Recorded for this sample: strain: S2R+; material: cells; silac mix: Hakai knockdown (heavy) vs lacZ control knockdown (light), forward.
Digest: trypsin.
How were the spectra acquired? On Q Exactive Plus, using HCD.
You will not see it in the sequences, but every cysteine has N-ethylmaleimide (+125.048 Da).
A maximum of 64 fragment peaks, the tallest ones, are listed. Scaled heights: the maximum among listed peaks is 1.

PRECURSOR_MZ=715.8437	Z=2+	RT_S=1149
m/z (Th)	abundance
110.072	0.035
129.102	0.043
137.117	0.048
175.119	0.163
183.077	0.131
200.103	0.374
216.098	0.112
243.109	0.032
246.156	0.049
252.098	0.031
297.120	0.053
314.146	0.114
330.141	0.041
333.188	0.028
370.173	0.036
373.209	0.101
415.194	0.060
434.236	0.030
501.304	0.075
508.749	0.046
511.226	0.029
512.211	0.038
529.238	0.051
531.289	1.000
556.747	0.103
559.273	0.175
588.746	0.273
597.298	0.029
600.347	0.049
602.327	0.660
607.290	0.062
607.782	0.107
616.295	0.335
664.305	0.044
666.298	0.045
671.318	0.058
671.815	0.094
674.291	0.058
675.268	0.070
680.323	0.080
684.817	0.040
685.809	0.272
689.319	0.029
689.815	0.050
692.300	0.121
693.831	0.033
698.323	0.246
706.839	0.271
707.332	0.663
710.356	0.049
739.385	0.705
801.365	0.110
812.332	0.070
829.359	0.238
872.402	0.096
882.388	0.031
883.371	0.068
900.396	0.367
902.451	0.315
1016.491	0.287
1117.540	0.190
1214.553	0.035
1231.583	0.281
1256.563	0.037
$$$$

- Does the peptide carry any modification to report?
  No.

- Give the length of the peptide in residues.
  Residue count: 13.

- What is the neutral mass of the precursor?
  Multiplying (m/z − 1.00728) by 2 gives a neutral mass of 1429.673 Da.

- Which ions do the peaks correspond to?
  y5 at 531.289; y7 at 739.385; parent-NH3^2 at 707.332; y6 at 602.327; b2 at 200.103; b8 at 900.396; y11^2 at 616.295; y8 at 902.451; y9 at 1016.491; y11 at 1231.583; parent-H2O^2 at 706.839; b7 at 829.359; y10 at 1117.540; y10^2 at 559.273; y1 at 175.119; b2-NH3 at 183.077; b6 at 692.300; b3 at 314.146; int. NT at 216.098; a7 at 801.365; y11-NH3^2 at 607.782; a8 at 872.402; y12-NH3^2 at 671.815; y12^2 at 680.323; b7-NH3 at 812.332; b6-NH3 at 675.268; b8-NH3 at 883.371; y11-H2O^2 at 607.290; b4 at 415.194; b6-H2O at 674.291; y12-H2O^2 at 671.318; b3-NH3 at 297.120; b5 at 529.238; y2 at 246.156; y9^2 at 508.749; a6 at 664.305; int. NTN at 330.141; b5-NH3 at 512.211; b12 at 1256.563; y11-NH3 at 1214.553; imm(H) at 110.072; int. QN at 243.109; b8-H2O at 882.388; y4 at 434.236; b5-H2O at 511.226; y3 at 333.188

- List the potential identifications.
  AQNTNYHAPTSAR
Estimated confidence: confident, 99%

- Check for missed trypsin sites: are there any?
  Zero missed sites.

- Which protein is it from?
  Protein ROP (Rop, Q07327), residues 514 to 526.

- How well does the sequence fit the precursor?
  m/z (calc) = 715.8422; error = +2.1 ppm.